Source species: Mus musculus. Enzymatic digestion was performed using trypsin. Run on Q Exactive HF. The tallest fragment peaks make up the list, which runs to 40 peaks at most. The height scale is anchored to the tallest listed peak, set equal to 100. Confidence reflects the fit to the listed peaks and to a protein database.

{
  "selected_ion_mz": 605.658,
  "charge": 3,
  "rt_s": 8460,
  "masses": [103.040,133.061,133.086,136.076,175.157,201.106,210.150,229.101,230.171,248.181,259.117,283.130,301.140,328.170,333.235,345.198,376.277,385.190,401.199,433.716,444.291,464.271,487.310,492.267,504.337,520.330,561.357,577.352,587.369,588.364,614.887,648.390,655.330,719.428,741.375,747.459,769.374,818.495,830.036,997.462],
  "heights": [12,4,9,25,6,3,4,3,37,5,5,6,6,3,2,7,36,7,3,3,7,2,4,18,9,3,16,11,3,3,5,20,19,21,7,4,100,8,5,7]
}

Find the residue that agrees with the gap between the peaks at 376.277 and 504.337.
The difference is 128.060, which corresponds to glutamine (Q), residue mass 128.059.

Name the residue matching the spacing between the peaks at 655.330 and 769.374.
The residue mass of asparagine (N) is 114.043, which matches the gap of 114.044.

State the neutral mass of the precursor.
1813.952 Da, which is the difference m/z − 1.00728 multiplied by 3.

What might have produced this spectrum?
[TMT6plex]-DFYNPMVASGQK[TMT6plex]
Est. probability: 0.99
Other candidates: none in contention

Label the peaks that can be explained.
ion	m/z
y1 +K[TMT6plex]	376.277
y2 +Q	504.337
y3 +G	561.357
y4 +S	648.390
y5 +A	719.428
y6 +V	818.495
b1 +[TMT6plex]-D	345.198
b2 +F	492.267
b3 +Y	655.330
b4 +N	769.374
b6 +PM	997.462
y2-17	487.310
a2	464.271
a4	741.375
internal PM-28	201.106
internal PM	229.101
internal PMV	328.170
Y immonium	136.076
whole tag	230.171

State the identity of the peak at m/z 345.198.
The peak at m/z 345.198 belongs to b1, i.e. the first residue (D), charge 1+.

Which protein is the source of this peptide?
Claudin-4 (Cldn4, O35054), residues 146 to 157.

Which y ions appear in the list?
y1, y2, y3, y4, y5 and y6.

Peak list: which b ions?
b1, b2, b3, b4 and b6.